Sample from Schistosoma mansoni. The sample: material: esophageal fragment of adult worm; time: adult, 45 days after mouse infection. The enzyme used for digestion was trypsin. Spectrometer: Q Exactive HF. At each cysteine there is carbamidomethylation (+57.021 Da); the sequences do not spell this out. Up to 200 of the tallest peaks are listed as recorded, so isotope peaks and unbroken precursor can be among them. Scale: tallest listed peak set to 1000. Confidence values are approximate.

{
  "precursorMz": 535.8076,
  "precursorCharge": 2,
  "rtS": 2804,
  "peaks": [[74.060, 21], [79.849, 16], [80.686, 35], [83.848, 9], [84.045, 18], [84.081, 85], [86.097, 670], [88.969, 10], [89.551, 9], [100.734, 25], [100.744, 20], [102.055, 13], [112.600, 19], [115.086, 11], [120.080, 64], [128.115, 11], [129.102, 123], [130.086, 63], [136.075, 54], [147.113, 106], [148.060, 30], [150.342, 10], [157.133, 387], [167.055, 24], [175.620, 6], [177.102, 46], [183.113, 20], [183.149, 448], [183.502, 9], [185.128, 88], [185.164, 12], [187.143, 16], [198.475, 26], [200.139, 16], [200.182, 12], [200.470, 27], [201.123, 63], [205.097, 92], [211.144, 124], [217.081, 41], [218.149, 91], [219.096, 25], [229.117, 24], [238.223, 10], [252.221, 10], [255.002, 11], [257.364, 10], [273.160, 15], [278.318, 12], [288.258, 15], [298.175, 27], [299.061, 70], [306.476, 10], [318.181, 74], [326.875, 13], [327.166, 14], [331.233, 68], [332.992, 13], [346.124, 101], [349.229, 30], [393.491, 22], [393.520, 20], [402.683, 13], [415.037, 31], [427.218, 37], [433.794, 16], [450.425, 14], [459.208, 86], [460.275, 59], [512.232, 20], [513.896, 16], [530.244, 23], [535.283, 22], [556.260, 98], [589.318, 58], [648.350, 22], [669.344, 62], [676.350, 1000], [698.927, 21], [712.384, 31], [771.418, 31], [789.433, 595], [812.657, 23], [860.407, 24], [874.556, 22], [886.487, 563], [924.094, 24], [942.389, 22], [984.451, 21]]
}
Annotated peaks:
147.113  y1
218.149  y2
331.233  y3
460.275  y4
589.318  y5
676.350  y6
789.433  y7
886.487  y8
185.128  b2
129.102  y1-H2O
130.086  y1-NH3
200.139  y2-H2O
201.123  y2-NH3
771.418  y7-H2O
157.133  a2
183.149  internal-LP-CO
211.144  internal-LP
217.081  internal-SE
298.175  internal-PLS
346.124  internal-SEE
427.218  internal-PLSE
459.208  internal-LSEE
556.260  internal-PLSEE
669.344  internal-PLSEEL
84.045  E-H2O immonium
84.081  K-NH3 immonium
86.097  L/I immonium
102.055  E immonium
Hits:
  ALPLSEELAK [99%]
Elemental formula: C48H83N11O16
Calculated mass: 1069.6019 Da
Precursor mass error: -1.2 ppm
Matched intensity: 79%
Protein match: Tr-type G domain-containing protein (A0A5K4F8X9)
Taxon: Schistosoma mansoni
Observed mass: 1069.601 Da
Order taken from the database: A1-L2